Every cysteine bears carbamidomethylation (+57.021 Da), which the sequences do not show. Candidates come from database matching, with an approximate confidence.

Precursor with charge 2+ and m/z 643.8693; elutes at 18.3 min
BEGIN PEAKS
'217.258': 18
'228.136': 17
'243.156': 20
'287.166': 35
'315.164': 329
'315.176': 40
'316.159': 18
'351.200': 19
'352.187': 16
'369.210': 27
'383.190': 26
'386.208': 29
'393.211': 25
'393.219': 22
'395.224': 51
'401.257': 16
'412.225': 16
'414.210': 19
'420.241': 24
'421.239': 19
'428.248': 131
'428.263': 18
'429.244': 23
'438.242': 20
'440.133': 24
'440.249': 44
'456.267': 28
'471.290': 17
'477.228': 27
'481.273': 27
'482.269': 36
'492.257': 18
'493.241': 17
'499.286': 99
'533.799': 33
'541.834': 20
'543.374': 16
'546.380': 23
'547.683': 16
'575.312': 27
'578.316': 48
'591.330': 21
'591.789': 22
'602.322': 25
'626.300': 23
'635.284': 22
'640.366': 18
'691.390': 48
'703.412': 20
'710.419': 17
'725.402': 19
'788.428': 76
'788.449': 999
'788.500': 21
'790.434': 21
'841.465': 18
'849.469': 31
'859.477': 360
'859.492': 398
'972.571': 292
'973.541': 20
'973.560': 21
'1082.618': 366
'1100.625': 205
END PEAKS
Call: SVQIAPLSASVSK, 99%
Elemental formula: C56H99N15O19 | Precursor mass error: -0.1 ppm | Share of listed intensity explained: 69% | Bond coverage: 7 of 12 | Stretches of unproven order: S1-V2, S8-A9, S10-K13
Assigned peaks: 287.166: a3, 315.164: b3, 369.210: int. APLS, 386.208: y8-NH3^2, 420.241: y4, 421.239: y9-H2O^2, 428.248: b4, 471.290: a5, 481.273: b5-H2O, 499.286: b5, 578.316: y6, 691.390: y7, 788.449: y8, 841.465: y9-H2O, 849.469: b9-H2O, 859.492: y9, 972.571: y10, 1082.618: y11-H2O, 1100.625: y11

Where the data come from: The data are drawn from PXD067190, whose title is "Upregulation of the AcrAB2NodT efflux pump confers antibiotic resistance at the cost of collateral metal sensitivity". The analysed material came from Caulobacter vibrioides. Experimental condition: material: whole cells (total protein fraction). Proteolytic enzyme: trypsin. Which instrument? timsTOF Pro.